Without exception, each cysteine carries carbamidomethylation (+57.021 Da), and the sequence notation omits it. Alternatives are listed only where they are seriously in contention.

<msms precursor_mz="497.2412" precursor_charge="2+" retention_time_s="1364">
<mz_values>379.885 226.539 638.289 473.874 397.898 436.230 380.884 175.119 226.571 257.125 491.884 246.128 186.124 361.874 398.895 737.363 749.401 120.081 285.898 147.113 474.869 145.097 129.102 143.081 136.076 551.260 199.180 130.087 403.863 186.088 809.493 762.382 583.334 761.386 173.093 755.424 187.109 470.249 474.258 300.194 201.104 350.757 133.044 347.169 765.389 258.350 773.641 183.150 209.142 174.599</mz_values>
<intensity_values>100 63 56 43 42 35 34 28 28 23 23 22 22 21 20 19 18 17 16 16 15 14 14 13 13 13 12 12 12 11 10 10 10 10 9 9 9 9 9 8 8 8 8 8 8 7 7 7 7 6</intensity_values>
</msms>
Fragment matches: 175.12 (y1 +R), 436.23 (y4 +FGG), 551.26 (y5 +D), 638.29 (y6 +S), 737.36 (y7 +V), 143.08 (b2 +AA), 257.13 (b3 +N), 120.08 (imm. F)
Peptide matches:
1) AANVSDFGGR [99%]
PTMs: none
Elemental formula: C41H64N14O15
Monoisotopic mass: 992.4676 Da
Precursor mass error: +0.3 ppm
Backbone bonds with an ion: 6 of 9
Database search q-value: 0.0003
Source protein: Replication protein A subunit (FOMPIDRAFT_1147992, S8E2K2)

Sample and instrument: In terms of species, the sample is from Fomitopsis pinicola. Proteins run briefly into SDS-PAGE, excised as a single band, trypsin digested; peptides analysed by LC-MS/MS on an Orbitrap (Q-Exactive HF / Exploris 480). Cleavage enzyme: trypsin. The peptides were measured on Orbitrap Exploris 480.